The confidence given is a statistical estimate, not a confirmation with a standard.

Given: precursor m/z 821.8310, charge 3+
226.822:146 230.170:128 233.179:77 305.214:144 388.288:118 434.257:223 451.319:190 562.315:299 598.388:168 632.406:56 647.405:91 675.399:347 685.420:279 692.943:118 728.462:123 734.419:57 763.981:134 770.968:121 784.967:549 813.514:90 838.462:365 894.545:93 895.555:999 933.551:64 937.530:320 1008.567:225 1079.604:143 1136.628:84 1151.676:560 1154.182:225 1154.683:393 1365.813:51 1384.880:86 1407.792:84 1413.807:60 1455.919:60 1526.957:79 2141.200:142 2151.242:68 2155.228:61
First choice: (tmtpro)-EQIYVAAGK(tmtpro)PLSFK(tmtpro)
Chance of being right: 99%
Formula: C97[13C]21H190N20[15N]6O29; Calculated mass: 2462.4719 Da; Error: -0.3 ppm; Intensity explained: 69%; Bond coverage: 12 of 13; From protein: Pyruvate carboxylase (Bd3861, Q6MGR3); Organism: Bdellovibrio bacteriovorus; Observed mass: 2462.471 Da; Residues whose order the peaks leave open: P10-L11
Fragment ions:
451.32  y1
598.39  y2
685.42  y3
895.56  y5
1384.88  y7
692.94  y7(2+)
1455.92  y8
728.46  y8(2+)
1526.96  y9
763.98  y9(2+)
813.51  y10(2+)
434.26  b1
562.32  b2
675.40  b3
838.46  b4
937.53  b5
1008.57  b6
1079.60  b7
1136.63  b8
784.97  b9(2+)
933.55  b12(2+)
647.41  a3
632.41  int(AAGK(tmtpro))
305.21  tag ion

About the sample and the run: Source organism: Bdellovibrio bacteriovorus HD100. Sample details: strain: HD100 and K-12 MG1655; material: cell pellet; genotype: wild type; medium: Ca/HEPES buffer. The digest was prepared with trypsin. Mass spectrometer: Orbitrap Fusion Lumos.